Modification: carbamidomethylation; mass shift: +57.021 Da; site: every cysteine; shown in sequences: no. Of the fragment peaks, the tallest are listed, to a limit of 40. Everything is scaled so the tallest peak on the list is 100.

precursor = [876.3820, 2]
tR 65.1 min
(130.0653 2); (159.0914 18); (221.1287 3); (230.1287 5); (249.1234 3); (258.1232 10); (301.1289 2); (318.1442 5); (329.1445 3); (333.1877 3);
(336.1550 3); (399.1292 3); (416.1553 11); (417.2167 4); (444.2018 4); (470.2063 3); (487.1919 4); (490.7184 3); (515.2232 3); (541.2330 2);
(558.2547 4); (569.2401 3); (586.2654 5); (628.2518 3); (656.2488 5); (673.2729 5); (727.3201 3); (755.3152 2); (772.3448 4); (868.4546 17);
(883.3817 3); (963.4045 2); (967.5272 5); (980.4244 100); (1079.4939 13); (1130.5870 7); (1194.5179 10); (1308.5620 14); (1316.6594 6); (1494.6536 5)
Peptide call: WAWNDVPCNFEASR
Confidence: 99%
Runners-up: n/a
Molecular formula: C78H106N22O23S
Bond coverage: 7 of 13
Protein match: C-type lectin domain family 4 member D (CLEC4D, Q8WXI8)
Organism: Homo sapiens
Neutral mass: 1750.749 Da
Fragment ions: 159.09 imm W; 230.13 a2; 258.12 b2; 301.13 internal-WN; 329.14 internal-NDV; 333.19 y3; 416.16 internal-WND; 444.20 b3; 487.19 internal-AWND; 490.72 y8^2; 515.22 internal-WNDV; 558.25 b4; 656.25 b5-17; 673.27 b5; 755.32 b6-17; 772.34 b6; 883.38 y7; 963.40 y8-17; 980.42 y8; 1079.49 y9; 1194.52 y10; 1308.56 y11; 1494.65 y12
Probably mixed in: TFSVWYVPEVTGTHK (2+, m/z 875.94): 249.12 b2; 336.16 b3; 868.45 y8; 967.53 y9; 1130.59 y10; 1316.66 y11

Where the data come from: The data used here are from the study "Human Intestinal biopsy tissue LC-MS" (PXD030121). Taxonomy: Homo sapiens. Recorded for this sample: material: colon biopsy tissue; clinical group: severe ulcerative colitis; treatment: none (no infliximab history). The proteins underwent trypsin digestion. MS/MS on Orbitrap Exploris 480, fragmentation by HCD.